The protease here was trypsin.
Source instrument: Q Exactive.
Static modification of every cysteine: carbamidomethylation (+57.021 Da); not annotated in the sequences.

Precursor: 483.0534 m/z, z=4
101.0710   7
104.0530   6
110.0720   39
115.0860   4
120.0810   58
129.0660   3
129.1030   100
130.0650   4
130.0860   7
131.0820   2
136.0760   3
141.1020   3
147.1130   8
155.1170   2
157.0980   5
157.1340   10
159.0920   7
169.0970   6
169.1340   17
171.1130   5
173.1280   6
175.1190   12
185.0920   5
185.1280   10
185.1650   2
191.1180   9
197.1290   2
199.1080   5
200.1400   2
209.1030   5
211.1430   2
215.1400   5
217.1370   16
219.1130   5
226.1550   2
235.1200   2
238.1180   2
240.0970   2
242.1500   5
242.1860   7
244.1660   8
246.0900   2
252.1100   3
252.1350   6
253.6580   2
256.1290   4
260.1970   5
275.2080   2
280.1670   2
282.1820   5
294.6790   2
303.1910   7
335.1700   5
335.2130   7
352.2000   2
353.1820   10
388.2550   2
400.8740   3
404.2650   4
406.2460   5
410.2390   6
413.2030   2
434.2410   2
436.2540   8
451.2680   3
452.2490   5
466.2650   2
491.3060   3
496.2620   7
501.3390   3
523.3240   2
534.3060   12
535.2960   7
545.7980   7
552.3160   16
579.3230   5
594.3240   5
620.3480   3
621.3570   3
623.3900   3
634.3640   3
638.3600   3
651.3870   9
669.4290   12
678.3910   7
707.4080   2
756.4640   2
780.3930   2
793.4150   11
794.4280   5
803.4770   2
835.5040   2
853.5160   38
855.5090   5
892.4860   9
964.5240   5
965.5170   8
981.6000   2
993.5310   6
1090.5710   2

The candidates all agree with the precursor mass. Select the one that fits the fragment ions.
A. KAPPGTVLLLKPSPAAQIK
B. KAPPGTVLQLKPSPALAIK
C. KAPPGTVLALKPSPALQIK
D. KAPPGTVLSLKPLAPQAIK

The answer is KAPPGTVLALKPSPALQIK, option C. Ion types: b and y; matched: 8 for A, 7 for B, 15 for C and 7 for D.

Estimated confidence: near certain
Peaks accounted for:
- 147.1130: y1+ +K
- 260.1970: y2+ +I
- 388.2550: y3+ +Q
- 501.3390: y4+ +L
- 669.4290: y6+ +PA
- 335.2130: y6++
- 756.4640: y7+ +S
- 853.5160: y8+ +P
- 981.6000: y9+ +K
- 491.3060: y9++
- 200.1400: b2+ +KA
- 451.2680: b5+ +PPG
- 552.3160: b6+ +T
- 651.3870: b7+ +V
- 835.5040: b9+ +LA
- 129.1030: y1-H2O+
- 130.0860: y1-NH3+
- 242.1860: y2-H2O+
- 280.1670: b3-NH3+
- 434.2410: b5-NH3+
- 534.3060: b6-H2O+
- 535.2960: b6-NH3+
- 634.3640: b7-NH3+
- 623.3900: a7+
- 238.1180: PGT-H2O internal
- 252.1350: PPG internal
- 256.1290: PGT internal
- 282.1820: PAL internal
- 353.1820: PPGT internal
- 410.2390: KPSP internal
- 452.2490: PPGTV internal
- 466.2650: PSPAL internal
- 523.3240: PALQI internal
- 594.3240: PSPALQ internal
- 101.0710: imm. Q